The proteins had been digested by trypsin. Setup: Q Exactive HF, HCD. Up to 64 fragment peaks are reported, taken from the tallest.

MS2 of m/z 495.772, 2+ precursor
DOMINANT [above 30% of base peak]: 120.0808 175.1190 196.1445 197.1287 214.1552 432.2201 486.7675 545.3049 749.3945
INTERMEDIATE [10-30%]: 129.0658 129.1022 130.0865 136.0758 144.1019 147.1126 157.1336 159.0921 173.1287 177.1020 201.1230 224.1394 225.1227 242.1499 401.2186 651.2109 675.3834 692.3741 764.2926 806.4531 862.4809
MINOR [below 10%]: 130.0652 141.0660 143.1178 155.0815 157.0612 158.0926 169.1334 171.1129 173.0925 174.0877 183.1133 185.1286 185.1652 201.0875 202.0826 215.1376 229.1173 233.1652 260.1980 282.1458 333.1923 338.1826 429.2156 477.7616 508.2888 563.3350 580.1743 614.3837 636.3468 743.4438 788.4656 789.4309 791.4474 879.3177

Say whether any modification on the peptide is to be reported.
None.

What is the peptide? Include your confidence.
QLGFLGAER (firm, 99%)

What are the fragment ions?
* 175.12 = y1
* 432.22 = y4
* 545.30 = y5
* 692.37 = y6
* 749.39 = y7
* 862.48 = y8
* 242.15 = b2
* 158.09 = y1-NH3
* 224.14 = b2-H2O
* 225.12 = b2-NH3
* 282.15 = b3-NH3
* 429.22 = b4-NH3
* 214.16 = a2
* 486.77 = p-H2O++
* 129.07 = int GA
* 143.12 = int LG-CO
* 171.11 = int LG
* 173.09 = int AE-CO
* 201.09 = int AE
* 120.08 = Imm-F

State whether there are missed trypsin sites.
Zero.